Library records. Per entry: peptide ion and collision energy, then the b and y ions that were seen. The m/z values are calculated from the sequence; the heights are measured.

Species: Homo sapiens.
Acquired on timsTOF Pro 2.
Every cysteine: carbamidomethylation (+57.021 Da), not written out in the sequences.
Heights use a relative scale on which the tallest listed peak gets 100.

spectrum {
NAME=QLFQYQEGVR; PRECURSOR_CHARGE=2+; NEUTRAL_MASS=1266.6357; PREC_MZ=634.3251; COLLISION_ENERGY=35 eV
         Peak m/z RelativeIntensity             label
-----------------------------------------------------
          331.209              43.4                y3
          389.218             100.0                b3
          460.251              78.8                y4
          588.310              45.5                y5
          751.373              67.7                y6
          879.432              63.6                y7
         1026.500              47.5                y8
}

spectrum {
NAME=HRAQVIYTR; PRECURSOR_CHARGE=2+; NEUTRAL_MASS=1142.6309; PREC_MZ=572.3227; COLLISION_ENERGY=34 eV
         Peak m/z RelativeIntensity             label
-----------------------------------------------------
          276.167              56.8                y2
          294.167              54.7                b2
          439.230              41.1                y3
          493.263             100.0                b4
          552.314              46.3                y4
          592.331              46.3                b5
          651.382              33.7                y5
          705.415              62.1                b6
          779.441              66.3                y6
          850.478              33.7                y7
          868.479              41.1                b7
          969.526              65.3                b8
}

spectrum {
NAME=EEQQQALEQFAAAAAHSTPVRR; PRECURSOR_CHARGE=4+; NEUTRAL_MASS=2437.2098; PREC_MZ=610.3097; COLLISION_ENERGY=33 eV
         Peak m/z RelativeIntensity             label
-----------------------------------------------------
          387.151              63.6                b3
          462.262              51.5            y8(2+)
          497.781             100.0            y9(2+)
          515.210              35.4                b4
          527.341              73.7                y4
          533.299              76.8           y10(2+)
          568.818              47.5           y11(2+)
          604.336              22.2           y12(2+)
          643.268              52.5                b5
          677.871              72.7           y13(2+)
          714.305              63.6                b6
          715.421              28.3                y6
          741.900              72.7           y14(2+)
          806.421              42.4           y15(2+)
          862.405              73.7           b16(2+)
          862.963              20.2           y16(2+)
          923.517              20.2                y8
          956.432              38.4                b8
          994.554              61.6                y9
         1084.491              28.3                b9
}

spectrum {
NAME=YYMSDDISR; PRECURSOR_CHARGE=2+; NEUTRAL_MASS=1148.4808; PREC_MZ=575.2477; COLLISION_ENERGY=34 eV
         Peak m/z RelativeIntensity             label
-----------------------------------------------------
          327.134              28.7                b2
          375.235              43.4                y3
          490.262              50.0                y4
          605.289              63.9                y5
          692.321             100.0                y6
          823.361              74.6                y7
          986.425              41.0                y8
}

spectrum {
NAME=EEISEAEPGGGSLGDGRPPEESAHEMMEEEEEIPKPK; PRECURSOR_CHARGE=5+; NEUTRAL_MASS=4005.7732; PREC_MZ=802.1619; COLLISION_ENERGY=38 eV
         Peak m/z RelativeIntensity             label
-----------------------------------------------------
          244.166             100.0                y2
          259.092              39.2                b2
          372.177              43.8                b3
          372.261              19.9                y3
          459.209              29.2                b4
          469.313              76.0                y4
          582.397              32.2                y5
          588.251              52.1                b5
          659.288              44.4                b6
          679.829              54.4           y11(2+)
          711.440              50.9                y6
          788.331              41.5                b7
          840.483              31.6                y7
          878.400              35.1           y14(2+)
          918.424              46.2           b19(2+)
          969.525              12.9                y8
         1056.448              12.9               b11
         1098.568              18.1                y9
         1126.501              38.0           b23(2+)
         1290.091              47.4           y22(2+)
         1358.651              27.5               y11
         1376.115              12.3           y24(2+)
         1390.592              29.2           b27(2+)
         1504.684              37.4           y27(2+)
         1618.734              22.2               y13
}

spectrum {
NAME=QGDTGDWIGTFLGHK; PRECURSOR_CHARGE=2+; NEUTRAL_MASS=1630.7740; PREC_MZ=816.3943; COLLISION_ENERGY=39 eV
         Peak m/z RelativeIntensity             label
-----------------------------------------------------
          301.114              42.3                b3
          341.193              59.1                y3
          402.162              32.1                b4
          454.277              32.8                y4
          574.210              43.8                b6
          601.346              41.6                y5
          702.393              42.3                y6
          759.415             100.0                y7
          760.290              51.8                b7
          872.499              49.6                y8
          873.374              38.0                b8
         1031.443              36.5               b10
         1058.578              51.8                y9
         1173.605              44.5               y10
         1230.627              14.6               y11
         1291.595               6.6               b12
         1331.674              34.3               y12
         1446.701              20.4               y13
}

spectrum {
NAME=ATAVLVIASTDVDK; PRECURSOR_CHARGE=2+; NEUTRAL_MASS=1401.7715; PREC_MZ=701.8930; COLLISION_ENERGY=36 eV
         Peak m/z RelativeIntensity             label
-----------------------------------------------------
          244.129              38.8                b3
          343.198              53.0                b4
          361.208              17.9                y3
          456.282               8.2                b5
          476.235              47.0                y4
          555.350              34.3                b6
          577.283              56.0                y5
          664.315             100.0                y6
          668.434              39.6                b7
          735.352              53.0                y7
          848.436              39.6                y8
          947.504              34.3                y9
         1060.589              31.3               y10
         1230.694              38.8               y12
}

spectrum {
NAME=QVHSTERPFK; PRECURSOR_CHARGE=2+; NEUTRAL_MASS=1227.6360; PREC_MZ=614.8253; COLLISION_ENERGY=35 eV
         Peak m/z RelativeIntensity             label
-----------------------------------------------------
          294.181              70.6                y2
          365.193              66.2                b3
          391.234              57.4                y3
          547.335              43.4                y4
          553.273              50.0                b5
          676.378              39.0                y5
          777.425              89.7                y6
          864.457             100.0                y7
         1001.516              84.6                y8
}

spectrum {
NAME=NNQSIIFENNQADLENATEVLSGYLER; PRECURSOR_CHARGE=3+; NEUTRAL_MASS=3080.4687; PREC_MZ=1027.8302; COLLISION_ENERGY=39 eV
         Peak m/z RelativeIntensity             label
-----------------------------------------------------
          357.152             100.0                b3
          417.246              67.2                y3
          444.184              17.2                b4
          557.268              53.5                b5
          580.309              27.6                y4
          583.806              36.2           y10(2+)
          637.330              36.2                y5
          670.352              69.8                b6
          676.346              74.1           y12(2+)
          724.362              62.1                y6
          797.410              65.5           y14(2+)
          817.420              52.6                b7
          837.446              20.7                y7
          890.442              40.5           y16(2+)
          936.515              52.6                y8
          946.463              50.0                b8
         1011.492              35.4           y18(2+)
         1060.506              35.4                b9
         1065.557              44.0                y9
         1133.035              68.1           y20(2+)
         1166.605              35.4               y10
         1206.569              67.2           y21(2+)
         1263.111              66.4           y22(2+)
         1302.607              50.9               b11
         1480.728              25.0               y13
}

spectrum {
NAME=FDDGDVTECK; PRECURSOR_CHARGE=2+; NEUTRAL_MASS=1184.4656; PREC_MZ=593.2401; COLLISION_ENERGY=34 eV
         Peak m/z RelativeIntensity             label
-----------------------------------------------------
          263.103              62.7                b2
          307.143              55.2                y2
          378.130              36.6                b3
          436.186              63.4                y3
          537.234              58.2                y4
          550.178              47.8                b5
          636.302              15.7                y5
          750.294              36.6                b7
          751.329              17.9                y6
          808.351              15.7                y7
          923.378             100.0                y8
         1038.404              43.3                y9
}

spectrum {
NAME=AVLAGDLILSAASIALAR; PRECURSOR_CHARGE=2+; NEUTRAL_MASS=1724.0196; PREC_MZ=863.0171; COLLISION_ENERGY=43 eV
         Peak m/z RelativeIntensity             label
-----------------------------------------------------
          355.234              28.6                b4
          412.255              56.4                b5
          430.277              32.6                y4
          527.282             100.0                b6
          543.361              34.7                y5
          630.393              24.5                y6
          640.366              59.2                b7
          701.430              37.4                y7
          753.451              49.0                b8
          772.468              67.3                y8
          859.500              62.6                y9
          866.535              34.7                b9
          953.567              24.5               b10
          972.584              31.3               y10
         1024.604              47.6               b11
         1085.668              30.6               y11
         1182.673              13.6               b13
         1198.752              15.6               y12
         1313.779               6.1               y13
         1370.800              12.9               y14
}

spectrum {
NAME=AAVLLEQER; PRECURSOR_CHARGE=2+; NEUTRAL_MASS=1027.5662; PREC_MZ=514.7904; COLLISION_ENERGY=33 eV
         Peak m/z RelativeIntensity             label
-----------------------------------------------------
          355.234              40.2                b4
          432.220              65.8                y3
          561.263              18.9                y4
          674.347             100.0                y5
          787.431              76.4                y6
          886.499              18.9                y7
          957.536              35.0                y8
}